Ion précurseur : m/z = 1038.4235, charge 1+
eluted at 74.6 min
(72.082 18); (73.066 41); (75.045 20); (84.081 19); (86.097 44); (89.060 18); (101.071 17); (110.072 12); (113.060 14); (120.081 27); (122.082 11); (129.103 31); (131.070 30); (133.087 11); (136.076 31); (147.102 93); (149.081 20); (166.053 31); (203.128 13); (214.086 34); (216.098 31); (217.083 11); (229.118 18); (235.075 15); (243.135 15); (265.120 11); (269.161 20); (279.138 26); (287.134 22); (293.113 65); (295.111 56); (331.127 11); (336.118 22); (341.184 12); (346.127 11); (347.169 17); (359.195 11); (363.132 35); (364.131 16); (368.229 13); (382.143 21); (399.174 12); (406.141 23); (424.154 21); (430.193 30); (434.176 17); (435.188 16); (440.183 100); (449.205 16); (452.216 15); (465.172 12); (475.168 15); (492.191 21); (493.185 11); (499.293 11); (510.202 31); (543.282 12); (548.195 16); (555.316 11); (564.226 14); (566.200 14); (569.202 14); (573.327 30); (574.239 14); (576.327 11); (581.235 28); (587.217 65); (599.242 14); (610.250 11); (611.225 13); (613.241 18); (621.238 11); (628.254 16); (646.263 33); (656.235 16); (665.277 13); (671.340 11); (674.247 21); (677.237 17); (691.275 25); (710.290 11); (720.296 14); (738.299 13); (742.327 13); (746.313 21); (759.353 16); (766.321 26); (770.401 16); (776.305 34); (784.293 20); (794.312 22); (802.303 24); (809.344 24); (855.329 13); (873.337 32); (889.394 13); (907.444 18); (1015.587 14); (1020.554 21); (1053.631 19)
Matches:
- YEFM[+15.9949]SQAF, 99%
Elemental formula: C48H63N9O15S
Calculated monoisotopic mass: 1037.4164 Da
Matched intensity: 35%
Backbone bonds with an ion: 6 of 7
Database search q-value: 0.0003
From protein: Vacuolar protein sorting-associated protein 35 (VPS35, Q96QK1)
Taxon: Homo sapiens
Observed mass: 1037.416 Da
Residues whose order the peaks leave open: Y1-E2
Ion assignments:
452.216,y4
599.242,y5
746.313,y6
293.113,b2
440.183,b3
587.217,b4
674.247,b5
802.303,b6
873.337,b7
347.169,y3-18
435.188,y4-17
581.235,y5-18
569.202,b4-18
610.250,b5-64
656.235,b5-18
784.293,b6-18
809.344,b7-64
855.329,b7-18
265.120,a2
287.134,int. SQA
363.132,int. M[+15.9949]SQ
364.131,int. FM[+15.9949]S-18
382.143,int. FM[+15.9949]S
406.141,int. EFM[+15.9949]-18
424.154,int. EFM[+15.9949]
510.202,int. FM[+15.9949]SQ
101.071,Imm-Q
120.081,Imm-F
136.076,Imm-Y

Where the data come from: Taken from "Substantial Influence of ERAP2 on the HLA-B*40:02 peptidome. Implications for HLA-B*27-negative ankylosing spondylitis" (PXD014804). Species: Homo sapiens. Experimental condition: strain: HMy2.C1R transfected with HLA-B*40:02; material: B lymphoblastoid cells; extract: HLA class I-bound peptides (W6/32 immunoaffinity, acid elution). Was there a digestion step? No, the peptides were measured without protease treatment. The spectra come from Q Exactive, and fragmentation was by HCD.